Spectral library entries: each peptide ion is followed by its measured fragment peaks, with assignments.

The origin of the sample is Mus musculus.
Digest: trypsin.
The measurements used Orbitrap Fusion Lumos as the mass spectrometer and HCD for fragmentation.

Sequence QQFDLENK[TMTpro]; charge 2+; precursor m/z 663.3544
101.071	15	a1+
110.071	8	?
120.081	41	imm F
146.092	26	?
175.119	9	?
178.053	19	?
178.254	8	?
178.264	29	?
184.073	10	?
201.123	7	?
210.025	48	?
211.119	17	?
212.021	19	?
212.103	14	?
220.072	11	?
230.170	29	?
239.114	41	b2-H2O+
240.098	87	b2-NH3+
257.124	30	b2+
263.103	28	internal FD
305.214	41	intact tag
323.224	13	?
330.182	7	?
342.145	6	?
359.171	7	?
370.139	6	?
386.182	13	b3-H2O+
387.166	23	b3-NH3+
388.288	32	?
392.247	7	?
404.193	7	b3+
404.283	11	?
439.162	9	?
451.320	75	y1+
456.188	10	?
479.277	9	?
485.167	10	?
501.209	35	b4-H2O+
502.193	40	b4-NH3+
504.819	7	?
522.320	10	?
548.334	16	y2-NH3+
550.316	47	?
564.314	13	?
565.363	100	y2+
577.327	12	?
579.379	7	?
614.291	6	b5-H2O+
635.402	9	?
645.070	7	?
645.834	7	?
654.344	19	precursor-H2O++
654.398	10	?
676.394	21	y3-H2O+
677.381	13	y3-NH3+
694.406	73	y3+
743.337	8	b6-H2O+
807.489	39	y4+
858.365	6	b7-NH3+
917.542	7	?
922.518	28	y5+
1069.584	40	y6+
1147.553	10	?
1150.567	7	?
P(correct): 99%